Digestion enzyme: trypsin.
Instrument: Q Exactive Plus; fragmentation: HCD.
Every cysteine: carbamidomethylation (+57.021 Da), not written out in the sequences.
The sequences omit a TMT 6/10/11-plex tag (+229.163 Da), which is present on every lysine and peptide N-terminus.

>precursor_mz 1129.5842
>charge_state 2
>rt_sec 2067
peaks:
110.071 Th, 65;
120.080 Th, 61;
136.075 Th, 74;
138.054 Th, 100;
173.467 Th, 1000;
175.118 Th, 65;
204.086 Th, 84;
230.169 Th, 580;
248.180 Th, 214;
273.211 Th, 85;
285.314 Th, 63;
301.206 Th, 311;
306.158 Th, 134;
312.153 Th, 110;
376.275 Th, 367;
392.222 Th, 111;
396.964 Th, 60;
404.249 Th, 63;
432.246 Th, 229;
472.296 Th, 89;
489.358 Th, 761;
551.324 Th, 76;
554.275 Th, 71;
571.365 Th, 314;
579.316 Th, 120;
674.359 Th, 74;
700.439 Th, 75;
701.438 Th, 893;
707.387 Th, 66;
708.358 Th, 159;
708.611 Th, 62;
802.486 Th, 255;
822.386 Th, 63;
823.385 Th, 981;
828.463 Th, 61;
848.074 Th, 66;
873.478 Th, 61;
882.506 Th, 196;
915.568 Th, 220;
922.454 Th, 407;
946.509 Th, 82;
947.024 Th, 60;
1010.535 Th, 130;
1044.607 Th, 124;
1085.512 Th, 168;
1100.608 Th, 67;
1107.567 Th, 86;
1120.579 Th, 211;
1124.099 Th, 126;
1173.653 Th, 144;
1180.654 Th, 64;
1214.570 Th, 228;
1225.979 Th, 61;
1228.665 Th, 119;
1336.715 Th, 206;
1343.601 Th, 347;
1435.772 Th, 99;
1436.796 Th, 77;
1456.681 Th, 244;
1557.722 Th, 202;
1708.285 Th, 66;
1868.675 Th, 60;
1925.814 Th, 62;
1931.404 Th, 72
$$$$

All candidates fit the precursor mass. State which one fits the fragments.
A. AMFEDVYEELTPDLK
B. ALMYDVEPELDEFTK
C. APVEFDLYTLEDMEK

The answer is AMFEDVYEELTPDLK, option A. Number of matched b and y ions: 20 for A, 3 for B and 2 for C.

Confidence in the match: firm
Peak assignments: 376.275 y1, 489.358 y2, 701.438 y4, 802.486 y5, 915.568 y6, 1044.607 y7, 1173.653 y8, 1336.715 y9, 1435.772 y10, 301.206 b1, 432.246 b2, 579.316 b3, 708.358 b4, 823.385 b5, 922.454 b6, 1085.512 b7, 1214.570 b8, 1343.601 b9, 1456.681 b10, 1557.722 b11, 273.211 a1, 404.249 a2, 551.324 a3, 1120.579 precursor-H2O++, 120.080 Imm-F, 136.075 Imm-Y, 230.169 tag ion